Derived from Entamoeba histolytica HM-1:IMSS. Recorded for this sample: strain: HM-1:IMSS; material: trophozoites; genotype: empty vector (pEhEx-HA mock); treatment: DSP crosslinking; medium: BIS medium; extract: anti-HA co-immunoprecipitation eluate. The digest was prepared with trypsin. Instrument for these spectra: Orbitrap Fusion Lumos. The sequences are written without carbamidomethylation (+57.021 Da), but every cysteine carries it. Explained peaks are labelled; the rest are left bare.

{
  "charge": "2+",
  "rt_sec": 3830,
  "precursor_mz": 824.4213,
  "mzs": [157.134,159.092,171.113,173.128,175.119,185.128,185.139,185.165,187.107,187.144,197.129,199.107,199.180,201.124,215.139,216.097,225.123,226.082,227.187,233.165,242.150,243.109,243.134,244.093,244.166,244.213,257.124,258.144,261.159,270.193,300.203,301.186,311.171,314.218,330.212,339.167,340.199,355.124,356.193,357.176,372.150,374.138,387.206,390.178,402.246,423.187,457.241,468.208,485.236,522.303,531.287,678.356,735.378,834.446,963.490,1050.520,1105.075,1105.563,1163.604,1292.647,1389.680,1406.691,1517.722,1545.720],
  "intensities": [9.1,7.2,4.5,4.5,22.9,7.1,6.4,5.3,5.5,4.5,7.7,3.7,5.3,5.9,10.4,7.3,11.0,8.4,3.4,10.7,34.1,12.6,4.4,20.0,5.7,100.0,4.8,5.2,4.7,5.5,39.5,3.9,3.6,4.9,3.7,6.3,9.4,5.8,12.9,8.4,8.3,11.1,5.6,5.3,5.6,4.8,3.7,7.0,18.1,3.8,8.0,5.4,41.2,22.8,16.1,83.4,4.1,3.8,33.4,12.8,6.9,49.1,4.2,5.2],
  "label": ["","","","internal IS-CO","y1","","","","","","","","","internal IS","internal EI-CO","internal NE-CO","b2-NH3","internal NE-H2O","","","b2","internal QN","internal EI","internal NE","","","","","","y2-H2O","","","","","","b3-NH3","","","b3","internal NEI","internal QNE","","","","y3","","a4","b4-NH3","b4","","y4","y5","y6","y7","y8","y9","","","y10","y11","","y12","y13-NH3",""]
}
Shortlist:
  IQNEISEVGFENIR (prob. 99%)
Mods: none; Formula: C71H114N20O25; Calculated monoisotopic mass: 1646.8264 Da; Precursor error: +1.0 ppm; Matched intensity: 61%; Backbone bonds with an ion: 11 of 13; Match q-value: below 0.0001; Observed mass: 1646.828 Da; Residues whose order the peaks leave open: I1-Q2, N12-I13